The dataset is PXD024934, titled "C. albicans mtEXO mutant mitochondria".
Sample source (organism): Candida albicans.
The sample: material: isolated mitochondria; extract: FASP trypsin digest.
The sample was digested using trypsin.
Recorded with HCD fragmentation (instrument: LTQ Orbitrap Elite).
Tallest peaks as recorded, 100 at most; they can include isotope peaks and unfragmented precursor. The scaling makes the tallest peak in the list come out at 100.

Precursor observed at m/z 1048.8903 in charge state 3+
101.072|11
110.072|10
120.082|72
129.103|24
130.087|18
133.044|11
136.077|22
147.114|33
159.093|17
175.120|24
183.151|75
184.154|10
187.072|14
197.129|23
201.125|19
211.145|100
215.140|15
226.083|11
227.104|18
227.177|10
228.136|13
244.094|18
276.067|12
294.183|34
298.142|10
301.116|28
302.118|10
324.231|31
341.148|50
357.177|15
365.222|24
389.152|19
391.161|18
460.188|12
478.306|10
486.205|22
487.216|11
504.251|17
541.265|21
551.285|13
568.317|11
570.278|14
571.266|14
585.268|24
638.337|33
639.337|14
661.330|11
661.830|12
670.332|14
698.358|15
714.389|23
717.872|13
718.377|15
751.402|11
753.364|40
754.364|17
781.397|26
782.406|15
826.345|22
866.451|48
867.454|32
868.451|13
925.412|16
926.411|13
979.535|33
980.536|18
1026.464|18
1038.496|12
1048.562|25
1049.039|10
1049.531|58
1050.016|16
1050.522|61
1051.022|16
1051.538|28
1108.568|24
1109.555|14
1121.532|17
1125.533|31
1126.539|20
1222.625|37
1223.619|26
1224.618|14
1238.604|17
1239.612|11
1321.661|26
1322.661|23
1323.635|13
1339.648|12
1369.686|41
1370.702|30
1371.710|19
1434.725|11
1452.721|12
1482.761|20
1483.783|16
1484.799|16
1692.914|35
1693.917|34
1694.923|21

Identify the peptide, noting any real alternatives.
#1 LSPENPIC(+57.02)DVITLPIIFNEIIDC(+57.02)LAFK (0.99)

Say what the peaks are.
F immonium 120.082
int(PEN) 341.148
y7 866.451
y11 1369.686
y6 753.364
y10 1222.625
y14 1692.914
y14 13C 1693.917
y2 294.183
y1 147.114
y5 638.337
y8 979.535
y7 13C 867.454
int(LPI) 324.231
b10 1125.533
y10 13C 1223.619
b12-H2O 1321.661
y1-H2O 129.103
y3 365.222
y9 1108.568
b12-H2O 13C 1322.661
int(PIIFNE) 714.389
int(PIC(+57.02)D) 486.205
y14 13C2 1694.923
b5 541.265
y12 1482.761
b10 13C 1126.539
int(IC(+57.02)D) 389.152
b2 201.125
y1-NH3 130.087
int(FNE) 391.161
y8 13C 980.536
b9 1026.464
int(IFNE) 504.251
b11 1238.604
y6 13C 754.364
int(PIC(+57.02)DVI) 698.358
int(NEI) 357.177
y5 13C 639.337
y10 13C2 1224.618
int(PENPI) 551.285
y7 13C2 868.451
int(DC(+57.02)LA) 460.188
C(cam) immonium 133.044
b7 751.402
b11 13C 1239.612
b13-H2O 1434.725
y4 478.306

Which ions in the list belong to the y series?
y1, y2, y3, y4, y5, y6, y7, y8, y9, y10, y11, y12 and y14.

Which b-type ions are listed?
b2, b5, b7, b9, b10 and b11.

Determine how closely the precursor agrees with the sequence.
By calculation the m/z is 1048.8835, which means an error of +6.5 ppm.